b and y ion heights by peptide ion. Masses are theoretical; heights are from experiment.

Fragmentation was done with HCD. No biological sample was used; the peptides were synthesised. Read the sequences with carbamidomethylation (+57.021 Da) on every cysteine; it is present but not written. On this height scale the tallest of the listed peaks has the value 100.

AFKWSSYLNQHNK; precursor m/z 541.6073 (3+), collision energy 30
147.113 17 y(1)+
219.113 21 b(2)+
261.156 38 y(2)+
263.640 2 y(4)++
320.662 13 y(5)++
347.208 7 b(3)+
354.179 2 b(6)++
377.204 21 y(6)++
398.215 47 y(3)+
458.735 9 y(7)++
492.253 4 b(8)++
502.251 15 y(8)++
526.273 19 y(4)+
533.287 24 b(4)+
545.767 41 y(9)++
620.319 8 b(5)+
638.807 74 y(10)++
640.316 100 y(5)+
681.833 4 b(11)++
702.855 75 y(11)++
707.351 25 b(6)+
738.855 4 b(12)++
753.400 48 y(6)+
776.389 9 y(12)++
870.414 33 b(7)+
916.464 15 y(7)+
983.499 4 b(8)+
1003.496 15 y(8)+
1090.528 25 y(9)+
1225.600 2 b(10)+
1276.607 7 y(10)+

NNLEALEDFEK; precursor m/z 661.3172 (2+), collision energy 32
147.113 11 y(1)+
229.093 100 b(2)+
276.155 10 y(2)+
342.177 37 b(3)+
423.224 27 y(3)+
471.220 4 b(4)+
538.251 29 y(4)+
542.257 2 b(5)+
667.293 31 y(5)+
780.377 34 y(6)+
851.415 72 y(7)+
980.457 65 y(8)+
1093.541 32 y(9)+

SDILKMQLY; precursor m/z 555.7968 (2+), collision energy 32
182.081 100 y(1)+
203.066 42 b(2)+
295.165 24 y(2)+
316.150 59 b(3)+
408.718 3 b(7)++
423.224 6 y(3)+
429.234 19 b(4)+
554.264 4 y(4)+
557.329 7 b(5)+
682.359 47 y(5)+
688.370 24 b(6)+
795.443 55 y(6)+
816.428 54 b(7)+
908.527 15 y(7)+
929.512 18 b(8)+

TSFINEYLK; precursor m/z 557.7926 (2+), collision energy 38
147.113 42 y(1)+
189.087 52 b(2)+
260.197 40 y(2)+
336.155 7 b(3)+
423.260 53 y(3)+
552.303 26 y(4)+
563.282 1 b(5)+
666.346 100 y(5)+
692.325 1 b(6)+
779.430 80 y(6)+
926.498 44 y(7)+
1013.530 15 y(8)+

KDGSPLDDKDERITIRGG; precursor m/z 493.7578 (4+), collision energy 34
133.061 4 y(2)+
244.129 7 b(2)+
382.219 9 y(10)+++
386.743 8 y(7)++
388.183 19 b(4)+
402.246 2 y(4)+
420.562 30 y(11)+++
451.264 100 y(8)++
452.885 1 b(12)+++
458.904 2 y(12)+++
485.235 18 b(5)+
496.599 1 y(13)+++
503.294 5 y(5)+
508.778 31 y(9)++
524.262 1 b(14)+++
528.950 40 y(14)+++
536.251 7 b(10)++
557.960 6 y(15)+++
572.825 25 y(10)++
576.967 5 y(16)+++
598.320 4 b(6)+
615.310 14 y(17)+++
630.339 31 y(11)++
687.852 69 y(12)++
713.346 7 b(7)+
744.394 18 y(13)++
792.921 21 y(14)++
836.437 1 y(15)++

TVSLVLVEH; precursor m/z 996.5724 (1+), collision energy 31
156.077 82 y(1)+
201.123 57 b(2)+
285.119 71 y(2)+
288.155 25 b(3)+
384.188 95 y(3)+
401.239 72 b(4)+
497.272 82 y(4)+
500.308 100 b(5)+
596.340 22 y(5)+
613.392 30 b(6)+

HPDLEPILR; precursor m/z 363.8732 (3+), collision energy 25
175.119 14 y(1)+
235.119 13 b(2)+
249.674 57 y(4)++
288.203 38 y(2)+
350.146 16 b(3)+
401.287 26 y(3)+
463.230 77 b(4)+
498.340 100 y(4)+
592.273 21 b(5)+
689.325 1 b(6)+

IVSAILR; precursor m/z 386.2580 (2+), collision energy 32
175.119 14 y(1)+
213.160 9 b(2)+
288.203 3 y(2)+
401.287 3 y(3)+
472.324 6 y(4)+
559.356 100 y(5)+
658.425 19 y(6)+

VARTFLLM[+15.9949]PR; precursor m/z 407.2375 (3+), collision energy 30
136.589 6 y(2)++
171.113 4 b(2)+
175.119 21 y(1)+
210.107 3 y(3)++
266.649 10 y(4)++
272.172 81 y(2)+
288.169 5 b(5)++
323.191 2 y(5)++
327.214 7 b(3)+
344.711 3 b(6)++
419.207 80 y(3)+
428.262 10 b(4)+
525.300 13 y(8)++
532.291 100 y(4)+
560.818 94 y(9)++
575.330 96 b(5)+
645.375 20 y(5)+
688.414 83 b(6)+
801.498 18 b(7)+

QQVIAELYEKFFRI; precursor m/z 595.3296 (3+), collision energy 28
132.102 6 y(1)+
257.124 5 b(2)+
355.721 4 y(5)++
356.193 3 b(3)+
435.271 3 y(3)+
501.774 8 y(7)++
558.316 16 y(8)++
582.340 9 y(4)+
622.837 19 y(9)++
658.356 100 y(10)++
710.435 6 y(5)+
714.898 67 y(11)++
764.432 53 y(12)++
828.461 3 y(13)++
839.477 7 y(6)+
1002.541 7 y(7)+

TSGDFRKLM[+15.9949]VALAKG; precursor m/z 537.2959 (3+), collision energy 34
189.087 81 b(2)+
204.134 100 y(2)+
275.171 42 y(3)+
361.135 15 b(4)+
388.255 18 y(4)+
453.246 15 b(8)++
459.293 25 y(5)+
526.763 18 b(9)++
611.816 33 b(11)++
625.376 45 y(11)++
668.358 19 b(12)++
682.890 21 y(12)++
703.877 21 b(13)++
705.396 18 y(7)+
711.400 72 y(13)++
754.916 54 y(14)++

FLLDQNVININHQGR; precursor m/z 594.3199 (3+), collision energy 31
175.119 5 y(1)+
232.140 17 y(2)+
249.133 1 y(4)++
261.160 92 b(2)+
306.154 2 y(5)++
360.199 21 y(3)+
362.696 3 y(6)++
374.244 5 b(3)+
419.718 16 y(7)++
476.260 26 y(8)++
489.271 3 b(4)+
497.258 26 y(4)+
525.794 12 y(9)++
582.815 25 y(10)++
611.301 56 y(5)+
617.329 1 b(5)+
646.845 27 y(11)++
704.358 62 y(12)++
724.385 28 y(6)+
731.372 3 b(6)+
760.900 83 y(13)++
817.442 9 y(14)++
830.441 3 b(7)+
838.428 94 y(7)+
951.512 100 y(8)+
1050.580 19 y(9)+
1164.623 16 y(10)+
1292.682 1 y(11)+
1407.709 2 y(12)+